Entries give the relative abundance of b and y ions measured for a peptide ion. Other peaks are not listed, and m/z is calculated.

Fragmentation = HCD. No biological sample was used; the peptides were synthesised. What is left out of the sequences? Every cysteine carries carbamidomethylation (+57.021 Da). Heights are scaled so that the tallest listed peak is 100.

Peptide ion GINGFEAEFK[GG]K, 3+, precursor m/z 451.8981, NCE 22
147.1128 10 y1
171.1128 38 b2
268.6632 2 y3^2
285.1557 6 b3
333.1845 1 y4^2
342.1772 2 b4
368.7030 4 y5^2
389.2507 9 y2
433.2243 8 y6^2
489.2456 2 b5
506.7585 15 y7^2
535.2693 33 y8^2
536.3191 24 y3
592.2908 100 y9^2
618.2882 2 b6
665.3617 24 y4
689.3253 1 b7
736.3988 37 y5
865.4414 31 y6
1012.5098 5 y7
1069.5312 2 y8

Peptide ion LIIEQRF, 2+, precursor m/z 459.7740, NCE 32
166.0863 11 y1
227.1754 13 b2
450.2459 25 y3
579.2885 31 y4
692.3726 100 y5
805.4567 10 y6

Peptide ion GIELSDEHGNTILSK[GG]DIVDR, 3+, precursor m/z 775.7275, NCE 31
171.1128 66 b2
175.1190 34 y1
290.1459 18 y2
300.1554 55 b3
389.2143 24 y3
413.2395 6 b4
430.2352 10 y6^2
473.7513 32 y7^2
500.2715 3 b5
502.2984 33 y4
526.7358 2 b10^2
530.2933 25 y8^2
577.2596 13 b11^2
586.8353 4 y9^2
617.3253 51 y5
633.8017 3 b12^2
637.3591 2 y10^2
722.8914 3 y12^2
791.4208 29 y13^2
855.9421 17 y14^2
859.4632 27 y6
881.4000 5 b8
912.4421 3 b16^2
913.4556 20 y15^2
946.4952 100 y7
956.9716 87 y16^2
1013.5136 65 y17^2
1052.4644 9 b10
1059.5793 80 y8
1078.0349 79 y18^2
1153.5120 23 b11
1172.6633 9 y9
1266.5961 15 b12
1273.7111 6 y10
1379.6802 9 b13
1387.7540 4 y11
1444.7754 16 y12

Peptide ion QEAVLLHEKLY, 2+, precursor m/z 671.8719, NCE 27
182.0812 35 y1
258.1085 51 b2
295.1652 51 y2
329.1456 76 b3
423.2602 35 y3
428.2140 27 b4
458.2686 11 y7^2
507.8028 5 y8^2
524.7929 30 b9^2
541.2980 16 b5
543.3213 16 y9^2
552.3028 35 y4
581.3350 100 b10^2
607.8426 8 y10^2
689.3617 86 y5
791.4410 19 b7
802.4457 62 y6
915.5298 70 y7
920.4836 19 b8
1014.5983 35 y8
1048.5786 22 b9
1085.6354 73 y9
1161.6626 3 b10
1214.6780 8 y10

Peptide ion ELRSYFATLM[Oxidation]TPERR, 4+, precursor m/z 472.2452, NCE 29
166.1137 2 y2^2
175.1190 7 y1
279.1613 2 y4^2
306.8324 2 y7^3
329.6852 3 y5^2
331.2201 10 y2
340.5149 4 y8^3
364.1940 1 y9^3
398.7030 2 b6^2
399.2350 2 b3
403.2029 17 y6^2
459.7449 32 y7^2
486.2671 4 b4
510.2688 90 y8^2
545.7873 100 y9^2
548.6156 6 y13^3
557.3154 3 y4
586.3103 3 y14^3
619.3215 19 y10^2
649.3304 25 b5
658.3631 1 y5
778.3767 14 b13^2
796.3988 9 b6
867.4359 3 b7

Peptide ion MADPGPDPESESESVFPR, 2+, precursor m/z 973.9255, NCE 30
175.1190 3 y1
203.0849 2 b2
272.1717 11 y2
318.1118 7 b3
419.2401 12 y3
472.1860 5 b5
518.3085 1 y4
605.3406 9 y5
632.2962 21 y11^2
734.3832 4 y6
738.3361 8 y13^2
766.8468 10 y14^2
815.3732 100 y15^2
821.4152 13 y7
872.8867 12 y16^2
950.4578 6 y8
1037.4899 19 y9
1166.5323 5 y10
1263.5852 81 y11
1378.6121 6 y12
1475.6649 11 y13
1532.6864 6 y14
1629.7391 2 y15

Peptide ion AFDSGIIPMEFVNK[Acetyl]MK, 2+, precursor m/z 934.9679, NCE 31
219.1128 2 b2
278.1533 2 y2
334.1397 5 b3
448.2588 6 y3
478.1932 12 b5
562.3018 16 y4
583.2908 3 y9^2
591.2773 17 b6
661.3702 6 y5
704.3614 2 b7
808.4386 11 y6
937.4811 6 y7
1068.5216 3 y8
1165.5745 100 y9
1278.6584 21 y10

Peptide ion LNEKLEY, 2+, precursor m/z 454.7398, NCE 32
182.0812 100 y1
228.1343 18 b2
311.1237 3 y2
357.1768 8 b3
424.2078 5 y3
485.2718 41 b4
552.3028 22 y4
681.3454 19 y5
727.3985 12 b6
795.3883 26 y6